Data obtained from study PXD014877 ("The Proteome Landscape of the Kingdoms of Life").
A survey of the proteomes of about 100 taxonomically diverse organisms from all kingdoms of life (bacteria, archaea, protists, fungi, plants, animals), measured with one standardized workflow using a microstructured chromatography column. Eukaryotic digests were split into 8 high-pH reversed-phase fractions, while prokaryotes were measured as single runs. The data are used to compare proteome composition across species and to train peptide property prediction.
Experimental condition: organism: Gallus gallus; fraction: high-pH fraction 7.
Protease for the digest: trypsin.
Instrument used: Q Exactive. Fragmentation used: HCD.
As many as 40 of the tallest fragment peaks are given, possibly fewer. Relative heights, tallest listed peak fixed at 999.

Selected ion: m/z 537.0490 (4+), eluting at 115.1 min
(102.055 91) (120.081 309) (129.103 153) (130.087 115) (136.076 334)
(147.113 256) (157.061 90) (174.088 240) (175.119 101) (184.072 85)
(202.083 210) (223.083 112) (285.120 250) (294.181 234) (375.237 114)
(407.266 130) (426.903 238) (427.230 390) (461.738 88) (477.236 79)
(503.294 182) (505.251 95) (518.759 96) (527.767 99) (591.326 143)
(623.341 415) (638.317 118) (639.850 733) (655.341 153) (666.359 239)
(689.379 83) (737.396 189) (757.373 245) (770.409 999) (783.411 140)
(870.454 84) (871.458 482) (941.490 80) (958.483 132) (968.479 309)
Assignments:
175.119 → y1
783.411 → y7
591.326 → y11++
639.850 → y12++
426.903 → y12+++
689.379 → y13++
655.341 → b6
638.317 → b6-NH3
102.055 → imm(E)
Hits: {"QIGENLIVPGGVK(+57.02)TIEAHGR": "35%", "anything else": "65%"}
Neutral mass: 2144.167 Da